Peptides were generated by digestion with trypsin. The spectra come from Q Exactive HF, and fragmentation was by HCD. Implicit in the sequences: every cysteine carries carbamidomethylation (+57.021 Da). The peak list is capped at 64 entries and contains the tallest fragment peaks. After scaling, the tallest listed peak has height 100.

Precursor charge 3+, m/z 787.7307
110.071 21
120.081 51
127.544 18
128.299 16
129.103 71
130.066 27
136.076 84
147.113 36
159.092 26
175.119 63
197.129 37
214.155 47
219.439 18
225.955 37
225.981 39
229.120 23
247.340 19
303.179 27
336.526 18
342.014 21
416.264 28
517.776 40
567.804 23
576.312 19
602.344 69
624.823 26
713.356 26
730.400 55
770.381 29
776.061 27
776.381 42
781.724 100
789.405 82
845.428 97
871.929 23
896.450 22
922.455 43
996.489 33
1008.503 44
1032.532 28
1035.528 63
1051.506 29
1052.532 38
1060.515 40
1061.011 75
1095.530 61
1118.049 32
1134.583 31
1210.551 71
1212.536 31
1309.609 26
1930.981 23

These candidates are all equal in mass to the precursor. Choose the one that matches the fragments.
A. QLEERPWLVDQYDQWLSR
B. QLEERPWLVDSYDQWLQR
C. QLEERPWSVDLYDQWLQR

It's B: QLEERPWLVDSYDQWLQR. Matched b and y ions: 7 for A, 12 for B and 8 for C.

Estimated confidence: 0.90
Peak assignments: precursor-H2O+++ = 781.724, y6 = 845.428, imm(Y) = 136.076, y16++ isotope = 1061.011, y9 = 1210.551, y4 = 602.344, b8-NH3 = 1035.528, y1 = 175.119, y8 = 1095.530, y5 = 730.400, a2 = 214.155, y7 = 1008.503, b7-NH3 = 922.455, b8-H2O++ = 517.776, y16++ = 1060.515, b9-NH3 = 1134.583, y16-H2O++ = 1051.506, y3 = 416.264, y2 = 303.179, b10-H2O++ = 624.823, y10 = 1309.609, imm(W) = 159.092, b9-NH3++ = 567.804, b9++ = 576.312